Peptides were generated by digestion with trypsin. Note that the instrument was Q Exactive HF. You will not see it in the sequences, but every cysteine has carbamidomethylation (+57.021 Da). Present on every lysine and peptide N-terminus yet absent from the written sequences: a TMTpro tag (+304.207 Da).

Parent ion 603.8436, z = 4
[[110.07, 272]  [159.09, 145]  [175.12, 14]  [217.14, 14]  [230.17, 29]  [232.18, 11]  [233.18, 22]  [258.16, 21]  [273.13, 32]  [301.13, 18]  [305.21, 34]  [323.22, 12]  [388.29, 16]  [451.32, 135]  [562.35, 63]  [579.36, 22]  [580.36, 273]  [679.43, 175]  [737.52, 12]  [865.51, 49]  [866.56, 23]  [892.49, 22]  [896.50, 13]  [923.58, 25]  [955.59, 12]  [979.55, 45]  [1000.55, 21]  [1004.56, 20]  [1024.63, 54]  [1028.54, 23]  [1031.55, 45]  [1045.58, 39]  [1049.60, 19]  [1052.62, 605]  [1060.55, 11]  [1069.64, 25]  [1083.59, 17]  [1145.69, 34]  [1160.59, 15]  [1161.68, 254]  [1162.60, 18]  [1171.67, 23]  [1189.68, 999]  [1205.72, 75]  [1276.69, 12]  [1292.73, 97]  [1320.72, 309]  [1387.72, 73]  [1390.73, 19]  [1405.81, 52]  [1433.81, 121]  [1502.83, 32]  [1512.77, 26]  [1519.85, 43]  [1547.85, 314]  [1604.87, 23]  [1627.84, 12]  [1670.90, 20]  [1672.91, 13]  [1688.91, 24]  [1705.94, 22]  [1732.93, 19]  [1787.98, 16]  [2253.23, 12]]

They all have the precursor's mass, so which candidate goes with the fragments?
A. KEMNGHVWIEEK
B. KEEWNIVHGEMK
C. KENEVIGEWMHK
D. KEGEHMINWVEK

It is D, KEGEHMINWVEK. Matched b and y ions per candidate: 4 for A, 4 for B, 3 for C and 13 for D.

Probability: 0.99
Peak identities: imm H = 110.07, imm W = 159.09, int(NW-CO) = 273.13, int(NW) = 301.13, cleaved tag = 305.21, y1 = 451.32, y2-H2O = 562.35, y2 = 580.36, y3 = 679.43, b1 = 737.52, y4 = 865.51, b2 = 866.56, b3 = 923.58, y5 = 979.55, a4 = 1024.63, b4 = 1052.62, a5 = 1161.68, b5-H2O = 1171.67, b5 = 1189.68, a6 = 1292.73, b6 = 1320.72, a7 = 1405.81, b7 = 1433.81, a8 = 1519.85, b8 = 1547.85